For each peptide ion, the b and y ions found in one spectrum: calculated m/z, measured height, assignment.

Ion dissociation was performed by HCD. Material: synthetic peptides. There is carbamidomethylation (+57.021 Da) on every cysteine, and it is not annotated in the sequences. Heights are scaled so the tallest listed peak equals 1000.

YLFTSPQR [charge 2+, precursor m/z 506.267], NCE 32
• 175.119/40 <y1>
• 277.155/200 <b2>
• 400.230/110 <y3>
• 424.223/10 <b3>
• 487.262/190 <y4>
• 588.310/390 <y5>
• 735.378/1000 <y6>
• 848.462/110 <y7>

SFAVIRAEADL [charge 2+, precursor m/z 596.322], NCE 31
• 132.102/290 <y1>
• 235.108/770 <b2>
• 247.129/220 <y2>
• 306.145/590 <b3>
• 318.166/30 <y3>
• 405.213/90 <b4>
• 674.347/180 <y6>
• 745.436/30 <b7>
• 787.431/570 <y7>
• 874.478/180 <b8>
• 886.499/470 <y8>
• 945.515/140 <b9>
• 957.536/1000 <y9>
• 1060.542/230 <b10>

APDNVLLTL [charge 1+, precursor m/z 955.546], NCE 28
• 169.097/20 <b2>
• 233.150/40 <y2>
• 284.124/40 <b3>
• 346.234/10 <y3>
• 398.167/200 <b4>
• 459.318/10 <y4>
• 497.235/1000 <b5>
• 610.320/860 <b6>
• 723.404/620 <b7>
• 824.451/220 <b8>
• 884.509/20 <y8>

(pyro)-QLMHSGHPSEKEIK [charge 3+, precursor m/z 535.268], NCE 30
• 147.113/300 <y1>
• 225.123/20 <b2>
• 260.197/420 <y2>
• 356.164/20 <b3>
• 387.671/200 <b7++>
• 389.239/20 <y3>
• 415.735/1000 <y7++>
• 479.714/30 <b9++>
• 484.264/20 <y8++>
• 493.223/140 <b4>
• 512.775/50 <y9++>
• 517.334/40 <y4>
• 544.235/30 <b10++>
• 556.291/290 <y10++>
• 580.255/80 <b5>
• 608.282/110 <b11++>
• 624.820/220 <y11++>
• 637.276/80 <b6>
• 646.377/50 <y5>
• 672.804/490 <b12++>
• 690.340/40 <y12++>
• 729.346/180 <b13++>
• 733.409/110 <y6>
• 774.335/440 <b7>
• 830.462/270 <y7>

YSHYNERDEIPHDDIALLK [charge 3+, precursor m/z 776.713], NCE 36
• 147.113/1000 <y1>
• 260.197/622 <y2>
• 373.281/122 <y3>
• 388.162/388 <b3>
• 444.318/92 <y4>
• 462.761/347 <y8++>
• 511.287/276 <y9++>
• 557.402/112 <y5>
• 597.744/347 <b9++>
• 654.286/174 <b10++>
• 771.342/122 <b12++>
• 787.456/265 <y7>
• 828.856/82 <b13++>
• 886.369/745 <b14++>
• 889.458/102 <y15++>
• 924.515/153 <y8>
• 970.989/133 <y16++>
• 978.430/418 <b16++>
• 1021.568/388 <y9>
• 1194.481/561 <b9>
• 1307.565/775 <b10>

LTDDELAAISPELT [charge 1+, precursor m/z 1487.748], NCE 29
• 215.139/30 <b2>
• 330.166/20 <b3>
• 445.193/80 <b4>
• 459.245/440 <y4>
• 546.277/280 <y5>
• 574.235/310 <b5>
• 687.320/180 <b6>
• 758.357/430 <b7>
• 829.394/1000 <b8>
• 942.478/300 <b9>
• 1029.510/180 <b10>
• 1255.605/30 <b12>
• 1368.689/20 <b13>

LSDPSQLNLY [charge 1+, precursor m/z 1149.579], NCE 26
• 316.150/20 <b3>
• 409.208/30 <y3>
• 413.203/20 <b4>
• 500.235/30 <b5>
• 522.292/40 <y4>
• 628.294/530 <b6>
• 650.351/90 <y5>
• 741.378/880 <b7>
• 834.436/570 <y7>
• 855.421/570 <b8>
• 949.463/120 <y8>
• 968.505/1000 <b9>
• 1036.495/10 <y9>

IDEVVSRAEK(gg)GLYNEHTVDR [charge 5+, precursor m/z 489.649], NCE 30
• 175.119/200 <y1>
• 229.118/240 <b2>
• 290.146/30 <y2>
• 314.164/100 <y5++>
• 358.161/60 <b3>
• 378.685/20 <y6++>
• 389.214/90 <y3>
• 435.707/110 <y7++>
• 457.229/20 <b4>
• 471.256/50 <b12+++>
• 490.262/820 <y4>
• 517.239/330 <y8++>
• 573.781/80 <y9++>
• 601.303/60 <y14+++>
• 602.291/250 <y10++>
• 627.321/240 <y5>
• 630.314/640 <y15+++>
• 652.325/60 <b16+++>
• 663.336/1000 <y16+++>
• 696.359/590 <y17+++>
• 723.360/50 <y11++>
• 739.373/40 <y18+++>
• 756.363/120 <y6>
• 757.373/40 <b19+++>
• 823.400/30 <y13++>
• 870.406/170 <y7>
• 944.967/40 <y15++>
• 1033.470/90 <y8>
• 1203.575/30 <y10>

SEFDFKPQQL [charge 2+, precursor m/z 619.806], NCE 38
• 132.102/120 <y1>
• 217.082/1000 <b2>
• 260.160/270 <y2>
• 364.150/50 <b3>
• 388.219/60 <y3>
• 479.177/90 <b4>
• 485.272/990 <y4>
• 613.367/220 <y5>
• 626.246/20 <b5>
• 760.435/130 <y6>
• 875.462/110 <y7>
• 979.452/10 <b8>
• 1022.531/60 <y8>

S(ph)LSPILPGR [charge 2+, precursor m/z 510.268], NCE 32
• 175.119/50 <y1>
• 232.140/20 <y2>
• 281.090/230 <b2>
• 326.711/340 <y6++>
• 329.193/540 <y3>
• 368.122/140 <b3>
• 370.227/60 <y7++>
• 442.277/380 <y4>
• 555.361/260 <y5>
• 652.414/1000 <y6>
• 739.446/150 <y7>